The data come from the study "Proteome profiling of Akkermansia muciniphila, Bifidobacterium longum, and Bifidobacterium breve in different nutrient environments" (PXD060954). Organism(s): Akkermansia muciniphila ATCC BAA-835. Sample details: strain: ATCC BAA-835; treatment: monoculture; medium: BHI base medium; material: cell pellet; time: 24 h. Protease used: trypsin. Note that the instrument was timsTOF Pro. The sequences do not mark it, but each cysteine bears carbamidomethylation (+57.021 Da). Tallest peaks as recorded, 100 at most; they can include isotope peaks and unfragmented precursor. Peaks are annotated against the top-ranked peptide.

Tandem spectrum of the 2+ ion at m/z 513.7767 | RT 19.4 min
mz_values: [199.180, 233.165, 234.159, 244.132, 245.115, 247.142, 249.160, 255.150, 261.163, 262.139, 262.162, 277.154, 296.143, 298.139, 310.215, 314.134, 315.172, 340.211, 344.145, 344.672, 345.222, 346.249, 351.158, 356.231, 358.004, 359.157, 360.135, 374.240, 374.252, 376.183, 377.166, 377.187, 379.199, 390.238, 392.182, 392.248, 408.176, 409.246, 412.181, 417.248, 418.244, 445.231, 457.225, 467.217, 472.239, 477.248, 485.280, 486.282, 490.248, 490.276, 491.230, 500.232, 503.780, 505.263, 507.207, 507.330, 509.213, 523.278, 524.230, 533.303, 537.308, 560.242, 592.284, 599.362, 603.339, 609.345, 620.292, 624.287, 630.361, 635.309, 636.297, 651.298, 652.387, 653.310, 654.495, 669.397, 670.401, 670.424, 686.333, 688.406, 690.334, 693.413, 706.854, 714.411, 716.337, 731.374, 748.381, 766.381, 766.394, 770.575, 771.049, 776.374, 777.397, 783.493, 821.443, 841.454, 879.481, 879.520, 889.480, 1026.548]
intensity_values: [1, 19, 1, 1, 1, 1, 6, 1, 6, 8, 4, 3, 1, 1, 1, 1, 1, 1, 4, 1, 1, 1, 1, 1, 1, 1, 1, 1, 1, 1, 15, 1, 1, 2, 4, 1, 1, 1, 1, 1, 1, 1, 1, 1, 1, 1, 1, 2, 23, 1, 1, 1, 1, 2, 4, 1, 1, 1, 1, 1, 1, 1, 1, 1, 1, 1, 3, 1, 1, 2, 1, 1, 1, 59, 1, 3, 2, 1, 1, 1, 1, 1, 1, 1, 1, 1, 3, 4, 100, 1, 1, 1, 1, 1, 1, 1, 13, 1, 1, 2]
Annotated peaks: 262.139 y2 | 377.166 y3 | 490.248 y4 | 653.310 y5 | 766.394 y6 | 879.481 y7 | 261.163 b2 | 374.240 b3 | 537.308 b4 | 244.132 y2-H2O | 245.115 y2-NH3 | 359.157 y3-H2O | 360.135 y3-NH3 | 472.239 y4-H2O | 635.309 y5-H2O | 748.381 y6-H2O | 356.231 b3-H2O | 233.165 a2 | 346.249 a3 | 505.263 precursor-NH3²⁺ | 1026.548 precursor | 249.160 int. IY-CO | 277.154 int. IY | 344.145 int. LDD | 390.238 int. IIY | 392.182 int. YLD | 507.207 int. YLDD
Possible peptides:
1. FIIYLDDK [confident]
PTMs: none | Chemical formula: C50H75N9O14 | Precursor error: -4.4 ppm | Matched intensity: 84% | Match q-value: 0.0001 | Protein: Efflux transporter, RND family, MFP subunit (Amuc_2041, B2UP80) | Residues: 318-325 | Organism: Akkermansia muciniphila | Observed mass: 1025.539 Da